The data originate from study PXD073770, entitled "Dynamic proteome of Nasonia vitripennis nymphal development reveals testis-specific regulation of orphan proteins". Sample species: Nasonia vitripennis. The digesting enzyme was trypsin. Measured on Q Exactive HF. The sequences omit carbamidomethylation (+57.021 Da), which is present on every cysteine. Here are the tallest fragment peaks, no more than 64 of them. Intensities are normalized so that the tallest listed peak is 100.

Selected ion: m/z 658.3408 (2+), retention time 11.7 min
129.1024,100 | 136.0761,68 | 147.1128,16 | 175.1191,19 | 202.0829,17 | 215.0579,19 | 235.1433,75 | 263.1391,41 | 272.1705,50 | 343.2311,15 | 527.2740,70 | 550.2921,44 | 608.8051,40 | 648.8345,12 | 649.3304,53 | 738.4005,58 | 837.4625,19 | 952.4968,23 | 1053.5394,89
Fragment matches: 175.1191 -> y1 +R; 272.1705 -> y2 +P; 738.4005 -> y6; 837.4625 -> y7 +V; 952.4968 -> y8 +D; 1053.5394 -> y9 +T; 527.2740 -> y9++; 608.8051 -> y10++ +Y; 263.1391 -> b2 +VY; 235.1433 -> a2; 649.3304 -> p-H2O++; 202.0829 -> int(NS); 136.0761 -> Imm-Y
Interpretation: VYTDVNSHKPR
Estimated confidence: almost certain
Modified residues: none | Theoretical neutral mass: 1314.6680 Da | Explained intensity: 75% | Backbone bonds with an ion: 7 of 10 | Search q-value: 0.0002 | Residues whose order the peaks leave open: N6-K9